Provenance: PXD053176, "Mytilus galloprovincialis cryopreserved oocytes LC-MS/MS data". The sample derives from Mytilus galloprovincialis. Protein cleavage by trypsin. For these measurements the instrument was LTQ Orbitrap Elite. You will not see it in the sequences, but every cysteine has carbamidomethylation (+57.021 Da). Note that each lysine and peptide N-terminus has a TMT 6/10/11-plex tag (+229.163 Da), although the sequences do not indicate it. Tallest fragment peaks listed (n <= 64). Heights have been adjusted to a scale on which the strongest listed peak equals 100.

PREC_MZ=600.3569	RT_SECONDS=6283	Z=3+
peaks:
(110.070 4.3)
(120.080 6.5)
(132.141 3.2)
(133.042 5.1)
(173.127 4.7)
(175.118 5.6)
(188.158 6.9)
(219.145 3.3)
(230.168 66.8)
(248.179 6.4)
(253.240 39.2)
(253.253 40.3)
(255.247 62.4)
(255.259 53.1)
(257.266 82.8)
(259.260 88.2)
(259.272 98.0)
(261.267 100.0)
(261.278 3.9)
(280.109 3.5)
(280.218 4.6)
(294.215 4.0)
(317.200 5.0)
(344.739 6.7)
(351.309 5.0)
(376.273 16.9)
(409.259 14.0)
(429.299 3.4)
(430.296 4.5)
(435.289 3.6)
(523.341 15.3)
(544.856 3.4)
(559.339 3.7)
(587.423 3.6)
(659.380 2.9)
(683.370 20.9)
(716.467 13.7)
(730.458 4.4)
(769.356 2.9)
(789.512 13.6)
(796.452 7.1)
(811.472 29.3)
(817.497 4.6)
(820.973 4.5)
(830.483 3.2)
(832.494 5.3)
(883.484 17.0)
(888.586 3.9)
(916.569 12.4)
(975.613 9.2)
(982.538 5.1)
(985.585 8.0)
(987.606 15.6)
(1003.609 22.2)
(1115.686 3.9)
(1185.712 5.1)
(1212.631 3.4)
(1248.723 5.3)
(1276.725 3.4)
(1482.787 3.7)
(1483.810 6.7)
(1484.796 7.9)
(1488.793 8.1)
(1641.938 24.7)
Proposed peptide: KETVSLCFK
Probability correct: 0.99
Modified residues: only the fixed ones; Formula: C73[13C]12H142N15[15N]3O21S; Monoisotopic mass: 1798.0631 Da; Precursor mass error: -7.9 ppm; Intensity explained: 23%; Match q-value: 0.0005; Protein: 2Fe-2S ferredoxin-type domain-containing protein (MGAL_10B082488, A0A8B6BUE7); Measured neutral mass: 1798.049 Da; Residues the ladder does not order: none
Annotated peaks: 120.08 is immonium F | 133.04 is immonium C(cam) | 230.17 is intact tag | 294.22 is b1++ | 376.27 is y1 | 409.26 is b3++ | 523.34 is y2 | 587.42 is b1 | 683.37 is y3 | 716.47 is b2 | 789.51 is a3 | 796.45 is y4 | 883.48 is y5 | 975.61 is a5 | 1003.61 is b5 | 1212.63 is y8 | 1248.72 is a7 | 1276.73 is b7